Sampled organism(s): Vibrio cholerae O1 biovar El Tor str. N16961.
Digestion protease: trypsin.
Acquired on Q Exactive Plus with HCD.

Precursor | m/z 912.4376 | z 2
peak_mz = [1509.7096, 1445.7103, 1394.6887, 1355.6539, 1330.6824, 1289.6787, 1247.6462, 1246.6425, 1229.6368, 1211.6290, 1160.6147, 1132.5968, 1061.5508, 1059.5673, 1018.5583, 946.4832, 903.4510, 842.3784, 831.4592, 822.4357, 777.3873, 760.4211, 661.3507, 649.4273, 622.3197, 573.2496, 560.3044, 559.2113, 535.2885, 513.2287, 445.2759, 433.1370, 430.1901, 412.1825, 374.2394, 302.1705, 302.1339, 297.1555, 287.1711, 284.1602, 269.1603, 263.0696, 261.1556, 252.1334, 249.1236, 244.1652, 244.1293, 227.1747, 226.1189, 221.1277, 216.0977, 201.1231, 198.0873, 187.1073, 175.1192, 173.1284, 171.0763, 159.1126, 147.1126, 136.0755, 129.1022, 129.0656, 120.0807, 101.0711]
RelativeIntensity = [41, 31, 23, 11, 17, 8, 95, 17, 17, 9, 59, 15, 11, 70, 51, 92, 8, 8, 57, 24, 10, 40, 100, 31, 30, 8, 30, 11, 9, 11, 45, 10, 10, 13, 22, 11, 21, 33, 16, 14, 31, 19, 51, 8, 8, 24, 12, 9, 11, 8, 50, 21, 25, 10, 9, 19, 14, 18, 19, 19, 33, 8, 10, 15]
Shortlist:
1. GASVDM[Oxidation]STLDAVTDALNK (near certain, 99%)
Modifications: oxidation on M6 | Precursor mass error: -0.7 ppm | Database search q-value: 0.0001 | Protein: Protein translocase subunit SecD (secD, Q9KTY7) | Location: 42-59 | Species: Vibrio cholerae | Precursor neutral mass: 1822.861 Da | Stretches of unproven order: G1-A2
Fragment ions:
101.0711 → a2
129.0656 → b2
129.1022 → y1-H2O
147.1126 → y1
159.1126 → int(SV-CO)
173.1284 → int(VT-CO)
187.1073 → int(SV)
198.0873 → b3-H2O
201.1231 → int(VT)
216.0977 → b3
244.1293 → y2-NH3
261.1556 → y2
263.0696 → int(DM[Oxidation])
284.1602 → int(STL-H2O)
297.1555 → b4-H2O
302.1339 → int(SVD)
302.1705 → int(STL)
374.2394 → y3
412.1825 → b5-H2O
430.1901 → b5
445.2759 → y4
513.2287 → b6-CH4SO
560.3044 → y5
661.3507 → y6
760.4211 → y7
831.4592 → y8
946.4832 → y9
1059.5673 → y10
1160.6147 → y11
1229.6368 → y12-H2O
1247.6462 → y12
1330.6824 → y13-CH4SO
1394.6887 → y13
1445.7103 → y14-CH4SO
1509.7096 → y14